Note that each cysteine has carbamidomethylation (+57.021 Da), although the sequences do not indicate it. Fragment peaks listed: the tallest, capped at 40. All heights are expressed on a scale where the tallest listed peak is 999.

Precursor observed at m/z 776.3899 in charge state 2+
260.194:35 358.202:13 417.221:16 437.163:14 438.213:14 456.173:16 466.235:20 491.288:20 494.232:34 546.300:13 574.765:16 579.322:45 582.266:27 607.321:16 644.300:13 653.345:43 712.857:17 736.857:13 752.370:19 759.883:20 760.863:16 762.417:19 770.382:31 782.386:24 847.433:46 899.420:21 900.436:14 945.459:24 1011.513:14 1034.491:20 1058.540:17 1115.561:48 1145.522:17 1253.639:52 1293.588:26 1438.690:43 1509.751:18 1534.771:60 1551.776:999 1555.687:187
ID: LGEHGLYEYTELK
Estimated confidence: secure
Mods: none; Elemental formula: C71H106N16O23; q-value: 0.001; Measured neutral mass: 1550.765 Da; Termini: one end was not made by the enzyme; Residues the ladder does not order: G2-H4, Y9-T10, L12-K13
Fragment annotation: y2 at 260.19, y5 at 653.35, y6 at 782.39, y7 at 945.46, y8 at 1058.54, y9 at 1115.56, y12 at 1438.69, b5 at 494.23, b6 at 607.32, b7 at 770.38, b8 at 899.42, b10^2+ at 582.27, b7-18 at 752.37, b10-18 at 1145.52, a5 at 466.24, a6 at 579.32

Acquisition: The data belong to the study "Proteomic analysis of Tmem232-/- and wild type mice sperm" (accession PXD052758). The sample was prepared from Mus musculus. Sample conditions: material: sperm from caudal epididymis; time: 8 weeks old; multiplexed genotypes: Tmem232 knockout and wild type. Digestion: trypsin. The mass spectrometer used for acquisition was timsTOF Pro. Peaks come from MaxQuant's processed lists, in which most multiply charged fragments are given as 1+.